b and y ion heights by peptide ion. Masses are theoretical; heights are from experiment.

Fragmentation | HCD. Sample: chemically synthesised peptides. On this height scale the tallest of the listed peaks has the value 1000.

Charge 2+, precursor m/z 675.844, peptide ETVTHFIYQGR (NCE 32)
mass=783.4148, height=1000 y6
mass=920.4737, height=510 y7
mass=636.3464, height=458 y5
mass=1021.5214, height=410 y8
mass=523.2623, height=333 y4
mass=460.7405, height=318 y7++
mass=175.1190, height=215 y1
mass=511.2643, height=188 y8++
mass=231.0975, height=138 b2
mass=1120.5898, height=102 y9
mass=715.3409, height=97 b6
mass=560.7985, height=81 y9++
mass=568.2725, height=77 b5
mass=232.1404, height=72 y2
mass=611.3224, height=65 y10++
mass=360.1990, height=56 y3
mass=330.1660, height=41 b3
mass=828.4250, height=32 b7
mass=431.2137, height=30 b4

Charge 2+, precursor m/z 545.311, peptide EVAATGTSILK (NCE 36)
mass=861.5040, height=1000 y9
mass=719.4298, height=917 y7
mass=618.3821, height=855 y6
mass=790.4669, height=605 y8
mass=229.1183, height=555 b2
mass=260.1969, height=472 y2
mass=147.1128, height=324 y1
mass=460.3130, height=221 y4
mass=561.3607, height=199 y5
mass=373.2809, height=86 y3
mass=300.1554, height=72 b3

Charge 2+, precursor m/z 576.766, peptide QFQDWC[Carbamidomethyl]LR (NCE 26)
mass=749.3399, height=1000 y5
mass=877.3985, height=834 y6
mass=634.3130, height=805 y4
mass=448.2337, height=788 y3
mass=288.2030, height=262 y2
mass=175.1190, height=255 y1
mass=276.1343, height=248 b2
mass=439.2029, height=148 y6++
mass=1024.4669, height=116 y7
mass=512.7371, height=68 y7++
mass=404.1928, height=62 b3
mass=317.6601, height=25 y4++
mass=705.2991, height=14 b5
mass=519.2198, height=14 b4
mass=978.4138, height=11 b7

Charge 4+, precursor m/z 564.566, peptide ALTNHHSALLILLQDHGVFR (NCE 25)
mass=691.0447, height=1000 y18+++
mass=599.3406, height=409 y10++
mass=542.7985, height=384 y9++
mass=655.8826, height=274 y11++
mass=473.2487, height=179 b9++
mass=486.2565, height=179 y8++
mass=529.7907, height=166 b10++
mass=416.7067, height=165 b8++
mass=657.3621, height=157 y17+++
mass=185.1284, height=132 b2
mass=712.4246, height=129 y12++
mass=761.3689, height=113 b7
mass=858.4217, height=112 y7
mass=586.3328, height=88 b11++
mass=747.9432, height=48 y13++
mass=478.2773, height=47 y4
mass=381.1881, height=46 b7++
mass=308.1717, height=38 y5++
mass=730.3631, height=38 y6
mass=573.6616, height=31 y15+++
mass=175.1190, height=28 y1

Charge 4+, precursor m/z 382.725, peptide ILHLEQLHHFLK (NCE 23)
mass=472.2700, height=1000 y11+++
mass=434.5753, height=250 y10+++
mass=582.8298, height=156 y9++
mass=147.1128, height=53 y1
mass=272.6657, height=45 y4++
mass=634.8486, height=43 b10++
mass=364.2343, height=38 b3
mass=526.2878, height=35 y8++
mass=397.7372, height=31 y6++
mass=561.3143, height=28 b9++
mass=407.2653, height=25 y3
mass=651.3593, height=24 y10++
mass=544.3242, height=22 y4
mass=341.1952, height=22 y5++
mass=461.7665, height=15 y7++
mass=227.1754, height=13 b2
mass=492.7849, height=12 b8++
mass=681.3831, height=12 y5
mass=260.1969, height=11 y2
mass=303.6841, height=11 b5++

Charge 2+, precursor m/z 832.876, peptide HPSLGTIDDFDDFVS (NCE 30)
mass=1313.5645, height=1000 b12
mass=936.4421, height=459 b9
mass=1460.6328, height=427 b13
mass=706.3882, height=414 b7
mass=205.1183, height=224 y2
mass=593.3042, height=194 b6
mass=821.4152, height=172 b8
mass=468.7247, height=146 b9++
mass=1083.5105, height=117 b10
mass=1198.5375, height=89 b11
mass=435.2350, height=86 b4
mass=542.2589, height=80 b10++
mass=599.7724, height=64 b11++

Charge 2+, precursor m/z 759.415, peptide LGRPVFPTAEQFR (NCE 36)
mass=1191.6157, height=1000 y10
mass=327.2139, height=644 b3
mass=848.4261, height=528 y7
mass=995.4945, height=256 y8
mass=175.1190, height=200 y1
mass=670.4035, height=168 b6
mass=450.2459, height=133 y3
mass=1068.5836, height=118 b10
mass=1094.5629, height=88 y9
mass=171.1128, height=45 b2

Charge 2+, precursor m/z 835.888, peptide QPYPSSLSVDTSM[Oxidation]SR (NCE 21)
mass=641.8008, height=1000 y12++
mass=898.3935, height=781 y8
mass=723.3325, height=505 y13++
mass=712.2930, height=393 y6
mass=1282.5944, height=243 y12
mass=1011.4775, height=208 y9
mass=811.3615, height=201 y7
mass=597.2661, height=174 y5
mass=389.1819, height=169 b3
mass=1098.5095, height=143 y10
mass=496.2184, height=100 y4
mass=226.1186, height=43 b2
mass=409.1864, height=42 y3
mass=262.1510, height=42 y2
mass=1185.5416, height=41 y11
mass=771.8589, height=30 y14++
mass=1074.5103, height=25 b10
mass=773.3828, height=22 b7
mass=175.1190, height=22 y1
mass=660.2988, height=13 b6

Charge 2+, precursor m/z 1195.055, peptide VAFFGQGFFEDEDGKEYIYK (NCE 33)
mass=310.1761, height=1000 y2
mass=318.1812, height=938 b3
mass=900.4825, height=575 y7
mass=171.1128, height=500 b2
mass=586.3235, height=380 y4
mass=147.1128, height=313 y1
mass=423.2602, height=285 y3
mass=715.3661, height=264 y5
mass=1144.5521, height=222 y9
mass=1535.6901, height=217 y12
mass=1388.6216, height=206 y11
mass=1259.5790, height=204 y10
mass=1015.5095, height=180 y8
mass=962.9336, height=138 y16++
mass=707.3511, height=135 b7
mass=465.2496, height=129 b4
mass=870.3936, height=118 y14++
mass=522.2711, height=115 b5
mass=650.3297, height=113 b6
mass=1739.7799, height=96 y14
mass=1036.4678, height=84 y17++
mass=843.4611, height=76 y6
mass=854.4196, height=67 b8
mass=1110.0021, height=61 y18++
mass=768.3486, height=52 y12++
mass=841.8829, height=41 y13++
mass=1374.6001, height=35 b12
mass=1682.7584, height=24 y13
mass=1924.8600, height=20 y16
mass=1001.4880, height=20 b9
mass=934.4229, height=17 y15++

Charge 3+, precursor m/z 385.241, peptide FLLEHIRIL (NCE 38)
mass=514.3712, height=1000 y4
mass=651.4301, height=817 y5
mass=780.4727, height=732 y6
mass=326.2187, height=732 y5++
mass=401.2871, height=632 y3
mass=893.5567, height=199 y7
mass=390.7400, height=80 y6++
mass=245.1860, height=76 y2
mass=132.1019, height=74 y1
mass=447.2820, height=56 y7++
mass=261.1598, height=48 b2